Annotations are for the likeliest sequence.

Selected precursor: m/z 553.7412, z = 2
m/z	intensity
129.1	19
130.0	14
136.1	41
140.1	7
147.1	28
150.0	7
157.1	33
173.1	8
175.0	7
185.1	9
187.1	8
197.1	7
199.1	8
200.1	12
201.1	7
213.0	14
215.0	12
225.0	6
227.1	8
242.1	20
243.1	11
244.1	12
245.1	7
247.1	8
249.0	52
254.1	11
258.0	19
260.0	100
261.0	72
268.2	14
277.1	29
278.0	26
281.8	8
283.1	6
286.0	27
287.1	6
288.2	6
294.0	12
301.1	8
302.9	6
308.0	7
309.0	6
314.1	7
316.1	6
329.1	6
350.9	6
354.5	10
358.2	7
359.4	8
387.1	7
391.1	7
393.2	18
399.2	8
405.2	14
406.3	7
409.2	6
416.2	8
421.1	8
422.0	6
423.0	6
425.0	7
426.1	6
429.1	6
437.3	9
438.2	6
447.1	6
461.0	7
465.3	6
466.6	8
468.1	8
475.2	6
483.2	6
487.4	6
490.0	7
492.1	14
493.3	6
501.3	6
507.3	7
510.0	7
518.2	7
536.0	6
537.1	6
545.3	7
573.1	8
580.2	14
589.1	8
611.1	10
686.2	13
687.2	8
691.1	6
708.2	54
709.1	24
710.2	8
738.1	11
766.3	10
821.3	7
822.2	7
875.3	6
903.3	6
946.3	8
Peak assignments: none made
Peptide: not identified
Observed mass: 1105.468 Da

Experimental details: Source species: Mus musculus. Mass spectrometer: Orbitrap Fusion Lumos. Fragment tolerance: 0.5 m/z.